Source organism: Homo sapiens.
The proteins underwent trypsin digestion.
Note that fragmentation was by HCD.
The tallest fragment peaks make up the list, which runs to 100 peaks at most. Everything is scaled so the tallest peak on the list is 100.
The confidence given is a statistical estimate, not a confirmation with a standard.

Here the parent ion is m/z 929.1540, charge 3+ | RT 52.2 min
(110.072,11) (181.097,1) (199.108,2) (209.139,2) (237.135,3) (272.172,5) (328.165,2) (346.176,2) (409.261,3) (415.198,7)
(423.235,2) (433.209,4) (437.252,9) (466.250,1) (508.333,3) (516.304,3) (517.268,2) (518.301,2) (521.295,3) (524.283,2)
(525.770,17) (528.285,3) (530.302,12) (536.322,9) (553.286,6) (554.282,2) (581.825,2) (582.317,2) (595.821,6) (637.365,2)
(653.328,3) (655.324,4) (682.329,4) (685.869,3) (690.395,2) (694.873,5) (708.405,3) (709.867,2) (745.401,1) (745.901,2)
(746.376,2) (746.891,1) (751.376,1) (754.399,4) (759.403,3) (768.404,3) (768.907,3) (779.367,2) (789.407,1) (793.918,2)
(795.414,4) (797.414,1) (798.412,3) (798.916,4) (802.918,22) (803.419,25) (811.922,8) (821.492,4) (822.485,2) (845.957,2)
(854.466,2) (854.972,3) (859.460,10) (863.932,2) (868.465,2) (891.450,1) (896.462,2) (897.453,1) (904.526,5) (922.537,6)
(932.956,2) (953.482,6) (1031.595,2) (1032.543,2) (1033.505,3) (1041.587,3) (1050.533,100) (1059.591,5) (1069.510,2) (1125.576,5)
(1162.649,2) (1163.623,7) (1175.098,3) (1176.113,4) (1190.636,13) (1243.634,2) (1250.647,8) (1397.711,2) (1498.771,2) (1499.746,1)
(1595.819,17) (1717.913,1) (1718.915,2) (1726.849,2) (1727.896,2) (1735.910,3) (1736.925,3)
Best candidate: LSVHVTALTHMPTFSIPGTLESGHPR - high
Monoisotopic mass: 2784.4381 Da
Intensity explained: 85%
Backbone bonds with an ion: 21 of 25
From protein: Sialic acid-binding Ig-like lectin 12 (SIGLEC12, Q96PQ1)
Residues: 264-289
Taxon: Homo sapiens
Neutral mass: 2784.440 Da
Marked peaks:
y2 272.172
y4 466.250
y5 553.286
y6 682.329
y7 795.414
y8 896.462
y9 953.482
y10 1050.533
y10++ 525.770
y11 1163.623
y11++ 582.317
y12 1250.647
y13 1397.711
y14 1498.771
y15 1595.819
y15++ 798.412
y16 1726.849
y16++ 863.932
y21++ 1125.576
y22++ 1175.098
y23++ 1243.634
b4 437.252
b5 536.322
b6 637.365
b7 708.405
b8 821.492
b9 922.537
b10 1059.591
b10++ 530.302
b11 1190.636
b11++ 595.821
b13++ 694.873
b14++ 768.404
b15++ 811.922
b16 1735.910
b16++ 868.465
y10-NH3 1033.505
y15-H2O++ 789.407
b5-H2O 518.301
b7-H2O 690.395
b9-H2O 904.526
b10-H2O 1041.587
b10-H2O++ 521.295
b13-H2O++ 685.869
b14-H2O++ 759.403
b15-H2O++ 802.918
b16-H2O 1717.913
b16-H2O++ 859.460
a10 1031.595
a11 1162.649
internal-PT-H2O 181.097
internal-PT 199.108
internal-VH-CO 209.139
internal-VH 237.135
internal-PTF-H2O 328.165
internal-PTF 346.176
internal-SVHV 423.235
internal-PTFS 433.209
immonium H 110.072
b14++ isotope 768.907
y15++ isotope 798.916
b15-H2O++ isotope 803.419
b16-H2O isotope 1718.915
b16 isotope 1736.925